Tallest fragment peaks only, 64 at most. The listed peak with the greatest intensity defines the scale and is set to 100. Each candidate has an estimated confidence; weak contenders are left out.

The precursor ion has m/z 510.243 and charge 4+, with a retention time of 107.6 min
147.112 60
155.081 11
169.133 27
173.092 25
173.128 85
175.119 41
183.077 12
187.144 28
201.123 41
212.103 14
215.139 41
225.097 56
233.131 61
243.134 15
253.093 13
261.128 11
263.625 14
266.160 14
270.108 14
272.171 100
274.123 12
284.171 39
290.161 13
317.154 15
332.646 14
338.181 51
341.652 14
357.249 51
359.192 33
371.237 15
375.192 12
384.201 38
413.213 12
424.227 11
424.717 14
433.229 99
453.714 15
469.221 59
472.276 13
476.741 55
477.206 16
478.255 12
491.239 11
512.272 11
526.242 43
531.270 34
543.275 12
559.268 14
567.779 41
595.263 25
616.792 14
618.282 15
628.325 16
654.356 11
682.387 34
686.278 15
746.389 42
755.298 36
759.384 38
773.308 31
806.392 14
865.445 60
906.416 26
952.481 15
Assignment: HSLMGC(cam)SIEASPNQIEHK
Match confidence: very strong, 99%
Other candidates: n/a
Molecular formula: C84H136N26O29S2
Matched intensity: 40%
Cleavages seen: 12 of 17
Protein: Calpain-3 (TRIADDRAFT_63582, B3RJS5)
Fragment assignments:
147.112 60 y1+
155.081 11 none
169.133 27 none
173.092 25 none
173.128 85 none
175.119 41 none
183.077 12 none
187.144 28 none
201.123 41 none
212.103 14 none
215.139 41 none
225.097 56 b2+
233.131 61 none
243.134 15 none
253.093 13 none
261.128 11 none
263.625 14 b5++
266.160 14 y2-H2O+
270.108 14 none
272.171 100 none
274.123 12 none
284.171 39 y2+
290.161 13 none
317.154 15 none
332.646 14 none
338.181 51 b3+
341.652 14 none
357.249 51 none
359.192 33 none
371.237 15 none
375.192 12 none
384.201 38 none
413.213 12 y3+
424.227 11 y7-H2O++
424.717 14 y7-NH3++
433.229 99 y7++
453.714 15 none
469.221 59 b4+
472.276 13 none
476.741 55 y8++
477.206 16 none
478.255 12 none
491.239 11 none
512.272 11 none
526.242 43 b5+
531.270 34 none
543.275 12 none
559.268 14 none
567.779 41 y10-H2O++
595.263 25 none
616.792 14 none
618.282 15 none
628.325 16 none
654.356 11 y5+
682.387 34 none
686.278 15 b6+
746.389 42 none
755.298 36 b7-H2O+
759.384 38 none
773.308 31 b7+
806.392 14 none
865.445 60 y7+
906.416 26 none
952.481 15 y8+

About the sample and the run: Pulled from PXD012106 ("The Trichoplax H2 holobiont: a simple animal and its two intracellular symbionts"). organism=Trichoplax sp. H2. The proteins were cleaved with trypsin. Instrument: Q Exactive; fragmentation: HCD.